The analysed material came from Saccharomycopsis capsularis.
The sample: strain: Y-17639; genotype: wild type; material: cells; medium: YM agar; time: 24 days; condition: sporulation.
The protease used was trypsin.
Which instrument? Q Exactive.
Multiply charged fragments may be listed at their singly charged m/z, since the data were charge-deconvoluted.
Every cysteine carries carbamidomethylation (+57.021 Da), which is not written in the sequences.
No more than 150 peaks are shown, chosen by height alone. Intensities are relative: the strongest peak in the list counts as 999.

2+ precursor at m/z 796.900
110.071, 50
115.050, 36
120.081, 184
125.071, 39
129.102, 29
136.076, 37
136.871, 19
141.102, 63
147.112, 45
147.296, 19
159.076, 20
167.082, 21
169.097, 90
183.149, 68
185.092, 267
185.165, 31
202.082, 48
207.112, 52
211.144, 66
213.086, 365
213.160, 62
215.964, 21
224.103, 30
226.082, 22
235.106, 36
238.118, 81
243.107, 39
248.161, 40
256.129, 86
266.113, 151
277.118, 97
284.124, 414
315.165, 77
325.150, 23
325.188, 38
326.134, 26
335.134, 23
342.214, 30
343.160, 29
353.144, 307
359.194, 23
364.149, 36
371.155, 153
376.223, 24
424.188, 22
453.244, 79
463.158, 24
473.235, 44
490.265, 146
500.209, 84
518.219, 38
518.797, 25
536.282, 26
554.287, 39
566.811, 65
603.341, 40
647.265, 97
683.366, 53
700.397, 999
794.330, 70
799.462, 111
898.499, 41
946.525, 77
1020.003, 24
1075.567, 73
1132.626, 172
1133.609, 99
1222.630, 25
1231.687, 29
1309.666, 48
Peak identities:
  136.08 immonium Y
  202.08 b2
  315.17 b3
  603.34 y5
  683.37 y6-17
  700.40 y6
  794.33 b7
  799.46 y7
Best match: NSISDNYVPVESIR
Chance of being right: 90%
Chemical formula: C68H109N19O25
Matched intensity: 24%
Protein match: Sterol 3-beta-glucosyltransferase (DASC09_031020, A0AAV5QMD6)
Location: 515-528
Precursor neutral mass: 1591.785 Da